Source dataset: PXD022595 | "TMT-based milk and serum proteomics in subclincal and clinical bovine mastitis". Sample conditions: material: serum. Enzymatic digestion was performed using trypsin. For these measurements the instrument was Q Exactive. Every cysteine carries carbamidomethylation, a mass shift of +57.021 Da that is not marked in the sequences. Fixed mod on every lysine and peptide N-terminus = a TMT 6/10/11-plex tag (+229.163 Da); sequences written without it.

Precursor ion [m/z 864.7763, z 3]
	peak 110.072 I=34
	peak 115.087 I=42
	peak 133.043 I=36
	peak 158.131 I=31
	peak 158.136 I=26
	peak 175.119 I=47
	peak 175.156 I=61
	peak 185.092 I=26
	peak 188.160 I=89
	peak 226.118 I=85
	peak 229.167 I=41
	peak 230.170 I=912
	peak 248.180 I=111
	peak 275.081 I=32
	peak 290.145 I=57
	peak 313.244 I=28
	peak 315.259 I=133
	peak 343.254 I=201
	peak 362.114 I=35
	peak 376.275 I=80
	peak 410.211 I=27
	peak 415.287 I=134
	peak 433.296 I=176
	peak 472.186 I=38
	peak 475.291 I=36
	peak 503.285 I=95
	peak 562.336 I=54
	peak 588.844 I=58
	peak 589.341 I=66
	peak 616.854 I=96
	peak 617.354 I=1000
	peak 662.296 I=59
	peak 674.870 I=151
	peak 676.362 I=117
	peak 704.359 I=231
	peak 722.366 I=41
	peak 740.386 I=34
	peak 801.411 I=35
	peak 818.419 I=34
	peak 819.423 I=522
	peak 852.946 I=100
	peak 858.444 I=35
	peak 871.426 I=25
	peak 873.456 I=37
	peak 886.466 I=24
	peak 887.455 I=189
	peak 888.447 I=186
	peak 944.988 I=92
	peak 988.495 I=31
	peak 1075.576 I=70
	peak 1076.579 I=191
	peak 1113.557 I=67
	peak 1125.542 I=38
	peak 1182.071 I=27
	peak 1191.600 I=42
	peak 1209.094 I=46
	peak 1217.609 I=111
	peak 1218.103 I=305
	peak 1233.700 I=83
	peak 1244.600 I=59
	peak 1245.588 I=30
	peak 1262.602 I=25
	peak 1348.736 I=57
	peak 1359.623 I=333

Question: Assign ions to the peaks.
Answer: 133.043: immonium C(cam), 185.092: internal-SP, 226.118: internal-PQ, 230.170: tag ion, 275.081: internal-CN, 315.259: a1, 343.254: b1, 362.114: internal-CNS, 376.275: y1, 410.211: y5^2, 415.287: y2-H2O, 433.296: y2, 472.186: internal-PQMN[+0.9840], 475.291: a2, 503.285: b2, 562.336: y3, 588.844: y6^2, 589.341: a3, 617.354: y7^2, 674.870: y8^2, 676.362: a4, 704.359: b4, 722.366: y4, 740.386: y9^2, 801.411: b5, 819.423: y5, 852.946: y11^2, 871.426: b6-NH3, 886.466: internal-PQMN[+0.9840]GK, 887.455: b12^2, 888.447: b6, 944.988: y13^2, 988.495: y14^2, 1113.557: b8, 1125.542: y16^2, 1233.700: y7, 1244.600: b9, 1348.736: y8, 1359.623: b10

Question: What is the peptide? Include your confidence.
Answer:
* LCNSPSPQMN[+0.9840]GKPCEGK, 0.99

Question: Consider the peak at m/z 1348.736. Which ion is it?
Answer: What appears at m/z 1348.736 is y8, namely the last 8 residues (NGKPCEGK), charge 1+.

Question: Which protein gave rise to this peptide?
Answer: Thrombospondin-1 (THBS1, Q28178), residues 461 to 477.